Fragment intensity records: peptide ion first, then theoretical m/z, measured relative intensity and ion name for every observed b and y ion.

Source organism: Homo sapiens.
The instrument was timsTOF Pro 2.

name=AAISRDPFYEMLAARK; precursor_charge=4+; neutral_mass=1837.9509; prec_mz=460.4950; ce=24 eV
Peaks
818.4553 <100> [y7+]
689.4127 <69> [y6+]
558.3722 <56> [y5+]
445.2881 <47> [y4+]
614.3256 <37> [b6+]
511.2587 <15> [b9++]
$$$$

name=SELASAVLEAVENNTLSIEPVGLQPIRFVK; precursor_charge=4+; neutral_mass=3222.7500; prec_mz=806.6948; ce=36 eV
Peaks
791.9694 <100> [y14++]
401.2031 <98> [b4+]
559.2722 <91> [b6+]
1077.5995 <87> [y19++]
1283.7156 <79> [y23++]
658.3406 <74> [b7+]
899.0353 <73> [y16++]
627.3901 <62> [y11++]
956.0568 <62> [y17++]
1127.1337 <61> [y20++]
748.4534 <60> [y13++]
1253.7728 <60> [y11+]
848.5114 <59> [y15++]
1162.6522 <53> [y21++]
691.9114 <52> [y12++]
1070.5729 <40> [b11+]
1199.6154 <40> [b12+]
1013.0782 <39> [y18++]
1156.7201 <38> [y10+]
771.4247 <32> [b8+]
900.4673 <31> [b9+]
1057.6517 <20> [y9+]
971.5044 <18> [b10+]
759.4875 <17> [y6+]
1000.6302 <10> [y8+]
330.1660 <7> [b3+]
$$$$

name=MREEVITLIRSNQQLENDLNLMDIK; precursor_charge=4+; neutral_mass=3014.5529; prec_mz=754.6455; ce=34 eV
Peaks
379.6969 <100> [b6++]
481.2548 <82> [y8++]
721.8928 <80> [b12++]
906.4935 <69> [b15++]
785.9221 <62> [b13++]
846.4753 <54> [y7+]
972.5182 <54> [b8+]
621.3553 <53> [b10++]
859.4342 <53> [b7+]
619.3484 <49> [y5+]
849.9514 <49> [b14++]
733.3913 <47> [y6+]
1075.5452 <47> [y9+]
961.5023 <37> [y8+]
1204.5878 <37> [y10+]
506.2643 <36> [y4+]
645.3025 <35> [b5+]
1085.5497 <26> [b18++]
758.3865 <22> [b6+]
1085.6023 <5> [b9+]
$$$$

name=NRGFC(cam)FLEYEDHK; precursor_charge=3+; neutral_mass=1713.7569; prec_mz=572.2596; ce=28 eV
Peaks
820.3472 <100> [y6+]
691.3046 <86> [y5+]
635.2719 <70> [b5+]
782.3403 <67> [b6+]
475.2412 <35> [b4+]
895.4243 <35> [b7+]
346.1559 <30> [y5++]
399.1987 <27> [y3+]
284.1717 <22> [y2+]
933.4312 <21> [y7+]
467.2193 <21> [y7++]
318.1396 <17> [b5++]
391.6738 <15> [b6++]
528.2413 <15> [y4+]
1024.4669 <13> [b8+]
512.7371 <11> [b8++]
410.6772 <10> [y6++]
448.2158 <10> [b7++]
540.7535 <9> [y8++]
328.1728 <8> [b3+]
594.2687 <8> [b9++]
722.8137 <8> [y11++]
1080.4996 <7> [y8+]
271.1513 <6> [b2+]
1187.5303 <4> [b9+]
$$$$

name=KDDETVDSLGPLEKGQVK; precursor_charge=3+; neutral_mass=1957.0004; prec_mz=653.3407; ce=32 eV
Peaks
530.7433 <100> [b10++]
431.2613 <99> [y4+]
478.2822 <95> [y9++]
688.3988 <74> [y6+]
915.4600 <71> [y17++]
898.5356 <59> [y8+]
890.3738 <52> [b8+]
803.3417 <50> [b7+]
559.3562 <49> [y5+]
955.5571 <49> [y9+]
502.2326 <48> [b9++]
801.4829 <48> [y7+]
449.7715 <48> [y8++]
1003.4578 <36> [b9+]
1060.4794 <29> [b10+]
$$$$